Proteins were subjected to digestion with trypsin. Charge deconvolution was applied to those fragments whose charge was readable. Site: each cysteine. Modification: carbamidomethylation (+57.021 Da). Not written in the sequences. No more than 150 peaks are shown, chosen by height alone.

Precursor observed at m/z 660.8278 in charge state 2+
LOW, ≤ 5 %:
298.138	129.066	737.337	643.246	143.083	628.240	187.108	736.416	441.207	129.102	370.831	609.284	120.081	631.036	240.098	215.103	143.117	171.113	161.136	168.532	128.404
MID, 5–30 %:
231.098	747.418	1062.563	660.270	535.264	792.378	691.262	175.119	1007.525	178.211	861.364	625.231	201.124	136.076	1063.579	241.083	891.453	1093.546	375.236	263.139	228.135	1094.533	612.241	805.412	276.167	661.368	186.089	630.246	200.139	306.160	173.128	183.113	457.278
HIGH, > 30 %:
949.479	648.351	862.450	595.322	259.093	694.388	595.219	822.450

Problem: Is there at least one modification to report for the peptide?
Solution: The answer is yes: deamidation on N5.

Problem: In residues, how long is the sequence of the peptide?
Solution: 11 residues in total.

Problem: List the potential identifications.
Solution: EELSN[+0.9840]VLTQMR
Estimated probability: 0.99

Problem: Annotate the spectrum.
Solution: y8 = 949.479 | y5 = 648.351 | y7 = 862.450 | b2 = 259.093 | a2 = 231.098 | y6 = 747.418 | y9 = 1062.563 | y4 = 535.264 | y1 = 175.119 | int(LS) = 201.124 | b2-H2O = 241.083 | y2 = 306.160 | int(LS-CO) = 173.128 | int(LS-H2O) = 183.113 | int(N[+0.9840]V-CO) = 187.108 | int(N[+0.9840]V) = 215.103

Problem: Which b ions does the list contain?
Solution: b2.

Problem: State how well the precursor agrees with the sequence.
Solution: theoretical_mz=660.8268; error=+1.5 ppm.